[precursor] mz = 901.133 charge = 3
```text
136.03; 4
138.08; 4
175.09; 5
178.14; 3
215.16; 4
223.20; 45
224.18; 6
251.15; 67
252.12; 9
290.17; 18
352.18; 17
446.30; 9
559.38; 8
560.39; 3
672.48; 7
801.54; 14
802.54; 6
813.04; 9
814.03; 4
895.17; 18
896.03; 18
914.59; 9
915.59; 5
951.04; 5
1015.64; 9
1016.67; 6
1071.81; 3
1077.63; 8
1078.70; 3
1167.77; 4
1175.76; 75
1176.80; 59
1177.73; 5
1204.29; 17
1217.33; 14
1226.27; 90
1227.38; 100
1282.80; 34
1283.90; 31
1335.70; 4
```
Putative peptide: HLTPLGREFEGEEEYLEILGITR (high)
PTMs: none
Intensity explained: 62%
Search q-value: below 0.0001
Source protein: Limbic system-associated membrane protein (Lsamp, Q8BLK3)
Protein positions: 167-189
Species: Mus musculus
Neutral mass: 2700.377 Da
Order not fixed by the main ion series: P4-E12, G20-T22
Peak annotations: 136.03 = immonium Y | 175.09 = y1 | 223.20 = a2 | 251.15 = b2 | 352.18 = b3 | 446.30 = y4 | 559.38 = y5 | 560.39 = y5 13C | 672.48 = y6 | 801.54 = y7 | 802.54 = y7 13C | 813.04 = b14^2+ | 895.17 = prec-18^3+ | 914.59 = y8 | 915.59 = y8 13C | 951.04 = b16^2+ | 1015.64 = b17^2+ | 1077.63 = y9 | 1078.70 = y9 13C | 1175.76 = y20^2+ | 1217.33 = y21-18^2+ | 1226.27 = y21^2+ | 1282.80 = y22^2+ | 1335.70 = y11

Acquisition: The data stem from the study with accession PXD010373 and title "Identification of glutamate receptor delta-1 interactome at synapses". The sample analysed here came from Mus musculus. Sample conditions: strain: Swiss; material: brain synaptic membrane fraction; time: postnatal day 15; extract: immunoprecipitation, on-bead tryptic digest. The digestion used trypsin. Instrument and fragmentation method: Orbitrap Fusion Lumos, HCD. Expect fragment mass errors of up to 0.5 m/z.